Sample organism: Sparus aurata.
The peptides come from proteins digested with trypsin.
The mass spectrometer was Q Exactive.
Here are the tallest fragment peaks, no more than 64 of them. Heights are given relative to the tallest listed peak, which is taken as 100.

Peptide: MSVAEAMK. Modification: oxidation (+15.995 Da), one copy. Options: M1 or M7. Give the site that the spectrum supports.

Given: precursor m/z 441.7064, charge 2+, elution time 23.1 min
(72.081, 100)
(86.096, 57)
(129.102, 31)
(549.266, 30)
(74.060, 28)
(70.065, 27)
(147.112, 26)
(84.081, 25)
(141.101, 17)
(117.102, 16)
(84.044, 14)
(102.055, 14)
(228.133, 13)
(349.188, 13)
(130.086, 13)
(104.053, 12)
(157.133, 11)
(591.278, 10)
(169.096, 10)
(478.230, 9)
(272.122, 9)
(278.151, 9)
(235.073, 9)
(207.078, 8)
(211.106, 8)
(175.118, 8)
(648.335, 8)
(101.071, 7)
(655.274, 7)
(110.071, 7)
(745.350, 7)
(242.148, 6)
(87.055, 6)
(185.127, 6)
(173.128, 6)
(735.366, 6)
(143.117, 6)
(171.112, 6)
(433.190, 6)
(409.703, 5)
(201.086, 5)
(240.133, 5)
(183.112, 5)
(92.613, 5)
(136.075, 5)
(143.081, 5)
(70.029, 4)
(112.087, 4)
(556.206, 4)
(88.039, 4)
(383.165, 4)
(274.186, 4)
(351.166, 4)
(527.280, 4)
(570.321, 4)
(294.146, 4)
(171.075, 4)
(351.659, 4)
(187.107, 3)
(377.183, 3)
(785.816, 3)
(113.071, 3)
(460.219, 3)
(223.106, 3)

Ion(s) y3+ at 349.188, y4+ at 478.230 and y5+ at 549.266: match for M1, no match for M7. M1 carries the modification: M[Oxidation]SVAEAMK.

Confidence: 99%
Peak annotations: 72.081 -> immonium V, 84.044 -> immonium E-H2O, 84.081 -> immonium K-NH3, 102.055 -> immonium E, 104.053 -> immonium M, 129.102 -> y1-H2O+, 130.086 -> y1-NH3+, 147.112 -> y1+, 171.075 -> b2-CH4SO+, 207.078 -> a2+, 235.073 -> b2+, 272.122 -> internal AEA, 278.151 -> y2+, 349.188 -> y3+, 409.703 -> parent-CH4SO++, 433.190 -> parent-NH3++, 460.219 -> y4-H2O+, 478.230 -> y4+, 549.266 -> y5+, 648.335 -> y6+, 735.366 -> y7+